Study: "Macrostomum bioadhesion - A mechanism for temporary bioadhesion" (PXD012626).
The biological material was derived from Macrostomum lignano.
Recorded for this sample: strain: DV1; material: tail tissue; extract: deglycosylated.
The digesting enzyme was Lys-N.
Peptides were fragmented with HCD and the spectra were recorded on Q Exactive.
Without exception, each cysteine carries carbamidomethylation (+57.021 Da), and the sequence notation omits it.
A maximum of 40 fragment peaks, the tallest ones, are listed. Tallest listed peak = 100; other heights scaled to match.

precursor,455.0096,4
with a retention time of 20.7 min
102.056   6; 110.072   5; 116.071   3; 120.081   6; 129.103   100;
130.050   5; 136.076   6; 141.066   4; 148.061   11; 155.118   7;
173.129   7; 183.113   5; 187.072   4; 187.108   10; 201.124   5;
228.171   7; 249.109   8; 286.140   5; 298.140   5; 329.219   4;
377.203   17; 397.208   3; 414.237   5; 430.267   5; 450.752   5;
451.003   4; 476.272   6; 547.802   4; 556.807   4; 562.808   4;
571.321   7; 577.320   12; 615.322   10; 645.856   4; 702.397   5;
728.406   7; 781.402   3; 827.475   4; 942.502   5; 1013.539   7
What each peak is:
148.061	y1 +E
249.109	y2 +T
377.203	y3 +K
476.272	y4 +V
577.320	y5 +T
645.856	y12²⁺
702.397	y13²⁺ +I
414.237	b4
1013.539	b10
571.321	b11²⁺ +K
130.050	y1-H2O
183.113	b2-NH3
298.140	b3-NH3
397.208	b4-NH3
562.808	b11-NH3²⁺
450.752	precursor-NH3⁴⁺
286.140	internal ADV
329.219	internal KVT
430.267	internal TVKT
102.056	E immonium
451.003	precursor-NH3⁴⁺ M+1
ID: KADVISREGGKVTVKTE (99%)
Mods: none
Elemental formula: C77H137N23O27
Share of listed intensity explained: 40%
Bonds covered: 9 of 16
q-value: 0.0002